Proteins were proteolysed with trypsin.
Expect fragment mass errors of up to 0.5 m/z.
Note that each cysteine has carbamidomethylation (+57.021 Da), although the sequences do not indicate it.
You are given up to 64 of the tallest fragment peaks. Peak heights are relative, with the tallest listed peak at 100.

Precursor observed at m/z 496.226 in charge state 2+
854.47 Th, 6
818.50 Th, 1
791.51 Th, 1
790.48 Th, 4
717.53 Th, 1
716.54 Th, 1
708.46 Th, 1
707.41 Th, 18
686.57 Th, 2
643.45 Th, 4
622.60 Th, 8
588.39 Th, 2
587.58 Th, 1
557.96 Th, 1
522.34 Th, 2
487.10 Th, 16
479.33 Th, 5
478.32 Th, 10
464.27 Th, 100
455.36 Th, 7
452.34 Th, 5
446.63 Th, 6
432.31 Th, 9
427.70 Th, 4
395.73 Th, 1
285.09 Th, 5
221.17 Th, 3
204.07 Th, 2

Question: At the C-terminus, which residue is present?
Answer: The residue is arginine (R).

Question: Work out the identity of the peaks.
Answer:
y6: 707.41
y7: 854.47
y7^2: 427.70
b2: 285.09
b4-H2O: 452.34
precursor-H2O^2: 487.10
y6 isotope: 708.46

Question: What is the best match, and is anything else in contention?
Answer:
1. HM[Oxidation]GQVM[Oxidation]TR (firm, 99%)

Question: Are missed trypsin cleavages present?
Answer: The peptide contains none.

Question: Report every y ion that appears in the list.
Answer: y6 and y7.

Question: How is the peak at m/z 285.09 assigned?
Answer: The peak at m/z 285.09 is the ion b2, which here means the first 2 residues (HM), charge 1+.